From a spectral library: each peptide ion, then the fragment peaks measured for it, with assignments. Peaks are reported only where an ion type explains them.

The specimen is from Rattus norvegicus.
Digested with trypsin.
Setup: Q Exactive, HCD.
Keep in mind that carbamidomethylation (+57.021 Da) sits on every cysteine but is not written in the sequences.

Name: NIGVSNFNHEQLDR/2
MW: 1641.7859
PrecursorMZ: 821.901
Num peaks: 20
175.119 39 y1
200.140 100 a2
202.083 6 int(SN)
211.106 6 b2-17
228.134 83 b2
267.149 8 b3-18
285.155 58 b3
384.224 11 b4
403.231 8 y3
531.288 14 y4
660.332 16 y5
708.339 6 y12(2+)
797.391 21 y6
911.427 28 y7
1058.490 19 y8
1172.548 13 y9
1242.545 15 y10-17
1259.576 56 y10
1358.632 11 y11
1415.668 43 y12
Confidence: 0.99

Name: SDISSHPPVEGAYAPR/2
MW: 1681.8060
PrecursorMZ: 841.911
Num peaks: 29
175.121 2 y1
197.104 3 int(SH-28)
225.099 3 int(SH)
235.119 2 int(HP)
255.146 4 y2-17
272.172 4 y2
294.121 2 int(SSH-18)
312.129 2 int(SSH)
316.152 4 b3
343.207 1 y3
385.169 2 b4-18
472.207 3 b5-18
506.273 2 y4
528.778 7 y10(2+)
597.306 3 y11(2+)
599.277 21 a6
609.262 15 b6-18
627.272 19 b6
634.331 5 y6
724.332 2 b7
740.884 2 y14(2+)
741.383 2 y14(2+) iso1
763.373 2 y7
959.491 15 y9
1039.516 3 y10-17
1056.546 100 y10
1193.604 3 y11
1280.622 2 y12
1411.645 3 b14
Confidence: 0.99

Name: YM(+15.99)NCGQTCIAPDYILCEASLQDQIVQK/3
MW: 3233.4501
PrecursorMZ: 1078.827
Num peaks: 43
147.113 27 y1
213.087 44 int(PD)
228.134 14 int(VQ)
244.094 11 int(QD)
257.161 29 y2-18
258.144 44 y2-17
262.085 12 int(M(+15.99)N)
274.122 17 int(CI)
275.171 47 y2
284.125 10 int(APD)
290.080 23 int(CE)
357.177 13 int(LQD)
361.116 22 int(CEA)
372.151 12 int(QDQ)
374.240 82 y3
376.150 81 int(PDY)
403.166 10 int(LCE)
447.189 11 int(APDY)
485.234 12 int(LQDQ)
487.324 30 y4
489.233 36 int(PDYI)
585.177 10 b4
598.358 11 y5-17
602.320 23 int(PDYIL)
615.381 24 y5
730.408 54 y6
770.258 24 b6
841.444 19 y7-17
858.468 73 y7
971.554 49 y8
1058.582 94 y9
1126.401 11 b9-18
1127.392 20 b9-17
1129.622 71 y10
1151.459 14 b10-64
1198.426 36 b10-17
1215.456 100 b10
1258.664 44 y11
1418.692 76 y12
1427.541 17 b12
1531.781 59 y13
1590.588 19 b13
1703.692 14 b14
Confidence: 0.99